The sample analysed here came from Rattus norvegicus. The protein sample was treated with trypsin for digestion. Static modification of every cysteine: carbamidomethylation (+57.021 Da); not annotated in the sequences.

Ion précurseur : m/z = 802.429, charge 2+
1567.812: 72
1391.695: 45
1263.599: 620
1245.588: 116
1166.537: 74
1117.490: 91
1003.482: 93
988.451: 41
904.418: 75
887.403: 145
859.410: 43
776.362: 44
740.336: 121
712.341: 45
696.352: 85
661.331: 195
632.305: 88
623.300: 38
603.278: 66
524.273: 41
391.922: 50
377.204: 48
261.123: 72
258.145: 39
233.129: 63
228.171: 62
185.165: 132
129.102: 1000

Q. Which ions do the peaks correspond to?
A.
377.204	y3 +TEK
524.273	y4 +F
661.331	y5 +H
776.362	y6 +D
904.418	y7 +Q
1003.482	y8 +V
1166.537	y9 +Y
1263.599	y10 +P
632.305	y10^2
1391.695	y11 +K
696.352	y11^2
129.102	y1-18
258.145	y2-18
1245.588	y10-18
623.300	y10-18^2
185.165	a2
228.171	internal VK
233.129	internal PY-28
261.123	internal PY
603.278	internal PYVQD
740.336	internal PYVQDH

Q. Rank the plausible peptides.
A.
1. LVKPYVQDHFTEK - 0.99

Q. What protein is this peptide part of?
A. Secretoglobin family 2A member 2 (Scgb2a2, P02780), residues 46 to 58.

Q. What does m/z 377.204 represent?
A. Identity of m/z 377.204: y3 - the last 3 residues (TEK), charge 1+.